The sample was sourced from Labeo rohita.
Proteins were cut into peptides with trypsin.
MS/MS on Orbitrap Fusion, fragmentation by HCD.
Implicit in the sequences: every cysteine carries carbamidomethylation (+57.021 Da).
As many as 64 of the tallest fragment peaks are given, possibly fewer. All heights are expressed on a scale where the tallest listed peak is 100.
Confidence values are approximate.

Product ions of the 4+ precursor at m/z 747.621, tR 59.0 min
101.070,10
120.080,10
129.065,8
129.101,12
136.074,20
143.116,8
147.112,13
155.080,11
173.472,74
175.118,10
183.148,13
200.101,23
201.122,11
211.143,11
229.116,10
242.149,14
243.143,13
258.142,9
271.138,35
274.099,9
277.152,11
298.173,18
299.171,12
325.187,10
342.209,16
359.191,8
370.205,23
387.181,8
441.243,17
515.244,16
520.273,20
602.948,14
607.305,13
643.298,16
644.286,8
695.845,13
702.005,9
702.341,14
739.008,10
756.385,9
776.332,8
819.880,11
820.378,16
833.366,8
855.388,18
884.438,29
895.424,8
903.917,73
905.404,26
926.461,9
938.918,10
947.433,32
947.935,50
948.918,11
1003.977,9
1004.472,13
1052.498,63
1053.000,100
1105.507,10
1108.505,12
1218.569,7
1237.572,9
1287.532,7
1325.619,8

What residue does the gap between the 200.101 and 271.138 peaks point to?
Gap: 71.037 | Match: alanine (A) | Residue mass: 71.037

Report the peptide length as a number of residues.
Residues: 30.

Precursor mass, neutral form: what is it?
2986.455 Da, which is the difference m/z − 1.00728 multiplied by 4.

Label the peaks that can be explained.
101.070 a2 | 120.080 imm F | 129.065 b2 | 129.101 y1-H2O | 147.112 y1 | 183.148 PL-CO internal | 200.101 b3 | 201.122 LS internal | 211.143 PL internal | 229.116 DL internal | 242.149 LQ internal | 243.143 a4 | 258.142 y2-H2O | 271.138 b4 | 274.099 ASD internal | 298.173 PLS internal | 299.171 GAAV internal | 342.209 a5 | 370.205 b5 | 387.181 ASDL internal | 441.243 b6 | 520.273 y4 | 602.948 y17³⁺ | 607.305 y5 | 643.298 b8 | 702.005 y20³⁺ | 702.341 y20³⁺ 13C | 756.385 b9 | 819.880 y15²⁺ | 820.378 y15²⁺ 13C | 855.388 y16²⁺ | 884.438 b10 | 903.917 y17²⁺ | 938.918 y18-NH3²⁺ | 947.433 y18²⁺ | 947.935 y18²⁺ 13C | 1003.977 y19²⁺ | 1004.472 y19²⁺ 13C | 1052.498 y20²⁺ | 1053.000 y20²⁺ 13C

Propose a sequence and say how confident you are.
AGAAVASDLQPLSPAAQDSHGHAEVSPFEK
ID confidence: 0.99
Lower-ranked matches: none

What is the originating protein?
NADH dehydrogenase [ubiquinone] 1 beta subcomplex subunit 11, mitochondrial (H4Q32_007533, A0ABQ8MGS5), residues 35 to 64.

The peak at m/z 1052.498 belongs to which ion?
At m/z 1052.498: y20²⁺, corresponding to the last 20 residues (PLSPAAQDSHGHAEVSPFEK), charge 2+.

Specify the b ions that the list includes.
b2, b3, b4, b5, b6, b8, b9 and b10.

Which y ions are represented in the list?
y1, y4, y5, y15, y16, y17, y18, y19 and y20.